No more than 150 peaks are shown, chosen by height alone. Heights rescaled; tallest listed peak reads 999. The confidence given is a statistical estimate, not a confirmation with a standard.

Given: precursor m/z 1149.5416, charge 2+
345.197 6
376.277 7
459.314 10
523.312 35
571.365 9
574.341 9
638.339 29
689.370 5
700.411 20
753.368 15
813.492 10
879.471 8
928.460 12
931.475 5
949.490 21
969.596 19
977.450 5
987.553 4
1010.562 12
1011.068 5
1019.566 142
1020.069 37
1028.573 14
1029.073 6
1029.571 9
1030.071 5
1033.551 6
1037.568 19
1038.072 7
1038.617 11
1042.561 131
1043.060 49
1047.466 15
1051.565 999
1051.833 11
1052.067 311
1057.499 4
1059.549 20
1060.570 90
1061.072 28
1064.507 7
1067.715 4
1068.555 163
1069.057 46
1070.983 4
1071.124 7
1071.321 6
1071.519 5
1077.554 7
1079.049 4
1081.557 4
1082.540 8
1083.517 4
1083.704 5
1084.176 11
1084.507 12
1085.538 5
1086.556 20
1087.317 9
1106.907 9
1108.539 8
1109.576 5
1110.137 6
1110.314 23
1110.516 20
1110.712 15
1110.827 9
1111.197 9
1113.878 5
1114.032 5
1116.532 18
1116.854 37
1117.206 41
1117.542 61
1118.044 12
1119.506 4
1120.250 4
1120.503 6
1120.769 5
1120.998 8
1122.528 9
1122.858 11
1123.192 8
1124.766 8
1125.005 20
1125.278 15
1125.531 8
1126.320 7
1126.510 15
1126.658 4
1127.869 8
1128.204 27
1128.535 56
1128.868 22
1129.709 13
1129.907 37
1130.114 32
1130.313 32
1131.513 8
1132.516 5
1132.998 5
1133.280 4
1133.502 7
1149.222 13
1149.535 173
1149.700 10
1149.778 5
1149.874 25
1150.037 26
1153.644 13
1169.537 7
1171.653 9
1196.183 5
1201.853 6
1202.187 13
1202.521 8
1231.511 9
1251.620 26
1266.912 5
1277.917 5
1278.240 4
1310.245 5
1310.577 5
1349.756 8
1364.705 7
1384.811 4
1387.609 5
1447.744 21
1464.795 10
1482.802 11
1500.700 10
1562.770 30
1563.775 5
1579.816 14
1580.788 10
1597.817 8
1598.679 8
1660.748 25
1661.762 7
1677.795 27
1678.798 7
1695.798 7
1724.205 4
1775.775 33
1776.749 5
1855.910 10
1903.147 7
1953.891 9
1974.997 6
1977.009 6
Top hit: (+229.16)-DIIEIRS(+79.97)DLT(+79.97)DDM(+15.99)K(+229.16) - probable, 90%
Mods: a TMT 6/10/11-plex tag on the N-terminus, phosphorylation on S7, phosphorylation on T10, oxidation on M13 and a TMT 6/10/11-plex tag on K14
Precursor error: +0.8 ppm
Matched intensity: 15%
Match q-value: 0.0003
Source protein: SNF2 helicase, putative (PF3D7_0624600, C6KT82)
Organism: Plasmodium falciparum
Neutral mass: 2297.069 Da
Residues the ladder does not order: S7-D8
Identified fragments:
* 345.197 = b1
* 376.277 = y1
* 459.314 = y2-CH4SO
* 523.312 = y2
* 571.365 = b3
* 574.341 = y3-CH4SO
* 638.339 = y3
* 689.370 = y4-CH4SO
* 700.411 = b4
* 753.368 = y4
* 813.492 = b5
* 928.460 = y13-H3PO4^2+
* 949.490 = y6-H3PO4
* 969.596 = b6
* 977.450 = y13^2+
* 1038.617 = b7-H3PO4
* 1047.466 = y6
* 1064.507 = y7-H3PO4
* 1117.542 = prec-CH4SO^2+
* 1118.044 = prec-CH4SO^2+ iso1
* 1153.644 = b8-H3PO4
* 1231.511 = y8-H3PO4
* 1251.620 = b8
* 1364.705 = b9
* 1387.609 = y9-H3PO4
* 1447.744 = b10-H3PO4
* 1500.700 = y10-H3PO4
* 1562.770 = b11-H3PO4
* 1563.775 = b11-H3PO4 iso1
* 1598.679 = y10
* 1660.748 = b11
* 1661.762 = b11 iso1
* 1677.795 = b12-H3PO4
* 1678.798 = b12-H3PO4 iso1
* 1775.775 = b12
* 1855.910 = y13-H3PO4
* 1953.891 = y13

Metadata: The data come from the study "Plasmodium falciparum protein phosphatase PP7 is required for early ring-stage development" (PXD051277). Organism(s): Plasmodium falciparum 3D7. Protease used: trypsin. Instrument = Orbitrap Eclipse; fragmentation = CID.